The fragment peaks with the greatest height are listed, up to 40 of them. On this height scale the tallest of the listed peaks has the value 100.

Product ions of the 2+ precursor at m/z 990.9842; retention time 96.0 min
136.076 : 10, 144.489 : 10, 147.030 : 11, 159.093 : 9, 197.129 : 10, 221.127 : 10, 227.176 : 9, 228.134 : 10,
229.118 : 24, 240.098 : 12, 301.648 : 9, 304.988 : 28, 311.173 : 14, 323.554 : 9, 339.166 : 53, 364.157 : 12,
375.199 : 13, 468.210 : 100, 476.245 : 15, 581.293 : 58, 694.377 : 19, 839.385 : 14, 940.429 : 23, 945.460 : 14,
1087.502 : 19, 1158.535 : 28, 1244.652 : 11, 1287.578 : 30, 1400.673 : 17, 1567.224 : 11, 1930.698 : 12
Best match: [Gln->pyro-Glu]-QQVELLEAFTSFETNNK
Confidence: 99%
Alternatives: -
Modified residues: cyclisation to pyroglutamate on the N-terminus
Calculated mass: 1979.9476 Da
Error: +3.1 ppm
Bonds covered: 11 of 16
Measured neutral mass: 1979.954 Da
Stretches of unproven order: Q1-Q2, S11-E13, N15-K17
Fragment ions: 468.210 = b_4, 581.293 = b_5, 339.166 = b_3, 1287.578 = y_11, 1158.535 = y_10, 229.118 = internal VE, 940.429 = y_8, 694.377 = b_6, 1087.502 = y_9, 1400.673 = y_12, 476.245 = y_4, 311.173 = a_3, 839.385 = y_7, 375.199 = y_3, 240.098 = b_2, 228.134 = internal QV, 227.176 = internal LL

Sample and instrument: Proteolysis: trypsin. These are HCD spectra acquired on Q Exactive HF-X.